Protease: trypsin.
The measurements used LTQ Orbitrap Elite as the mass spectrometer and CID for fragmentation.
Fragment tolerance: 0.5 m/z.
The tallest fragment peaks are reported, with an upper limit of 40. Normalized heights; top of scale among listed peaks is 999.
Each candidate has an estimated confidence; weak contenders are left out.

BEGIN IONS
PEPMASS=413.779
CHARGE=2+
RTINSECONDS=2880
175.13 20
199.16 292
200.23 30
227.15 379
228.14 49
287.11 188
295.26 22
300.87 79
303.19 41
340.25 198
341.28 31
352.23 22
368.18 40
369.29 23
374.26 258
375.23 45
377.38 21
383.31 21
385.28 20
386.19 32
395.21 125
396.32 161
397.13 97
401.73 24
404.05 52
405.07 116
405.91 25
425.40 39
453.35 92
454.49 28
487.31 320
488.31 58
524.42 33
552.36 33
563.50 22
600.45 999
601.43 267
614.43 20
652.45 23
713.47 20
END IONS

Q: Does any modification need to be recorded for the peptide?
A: None to report.

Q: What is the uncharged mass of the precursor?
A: Neutral mass: 825.543 Da; formula: (m/z − 1.00728) × 2.

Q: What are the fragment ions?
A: y1 at 175.13, y2 at 303.19, y3 at 374.26, y4 at 487.31, y5 at 600.45, y6 at 713.47, b2 at 227.15, b3 at 340.25, b4 at 453.35, b5 at 524.42, b6 at 652.45, a2 at 199.16, a4 at 425.40, precursor-H2O(2+) at 405.07, y3 13C at 375.23, b4 13C at 454.49, y4 13C at 488.31, y5 13C at 601.43

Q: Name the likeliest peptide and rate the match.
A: LLLIAQR - 0.99

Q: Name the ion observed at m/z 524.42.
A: At m/z 524.42: b5, corresponding to the first 5 residues (LLLIA), charge 1+.